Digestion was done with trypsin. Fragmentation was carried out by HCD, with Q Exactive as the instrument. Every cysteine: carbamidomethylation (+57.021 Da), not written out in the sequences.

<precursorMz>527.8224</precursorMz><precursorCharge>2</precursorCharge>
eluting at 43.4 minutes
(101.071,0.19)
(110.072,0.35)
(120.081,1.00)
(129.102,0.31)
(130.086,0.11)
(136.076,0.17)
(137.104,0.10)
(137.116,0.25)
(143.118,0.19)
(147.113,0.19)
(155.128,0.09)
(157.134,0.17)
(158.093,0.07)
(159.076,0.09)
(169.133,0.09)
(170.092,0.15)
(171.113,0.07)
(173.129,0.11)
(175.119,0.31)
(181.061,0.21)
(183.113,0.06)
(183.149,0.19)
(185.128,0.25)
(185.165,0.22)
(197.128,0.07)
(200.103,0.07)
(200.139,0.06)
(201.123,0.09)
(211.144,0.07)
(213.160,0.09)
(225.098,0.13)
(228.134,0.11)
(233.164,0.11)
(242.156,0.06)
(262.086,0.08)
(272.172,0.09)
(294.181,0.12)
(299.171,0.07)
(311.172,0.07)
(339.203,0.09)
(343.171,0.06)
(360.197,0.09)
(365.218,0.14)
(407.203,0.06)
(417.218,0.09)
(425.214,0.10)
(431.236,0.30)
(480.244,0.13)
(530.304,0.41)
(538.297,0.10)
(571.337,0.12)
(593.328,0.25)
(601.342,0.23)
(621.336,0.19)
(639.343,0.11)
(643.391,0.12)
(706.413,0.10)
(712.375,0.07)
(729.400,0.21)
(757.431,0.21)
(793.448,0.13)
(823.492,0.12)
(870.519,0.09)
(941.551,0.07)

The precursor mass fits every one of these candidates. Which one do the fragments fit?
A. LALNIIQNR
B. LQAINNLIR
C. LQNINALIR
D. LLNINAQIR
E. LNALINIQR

LALNIIQNR (A).

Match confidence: firm
Assignments:
101.071  immonium Q
157.134  a2
158.093  y1-NH3
175.119  y1
185.128  b2
417.218  y3
530.304  y4
643.391  y5
757.431  y6
870.519  y7
941.551  y8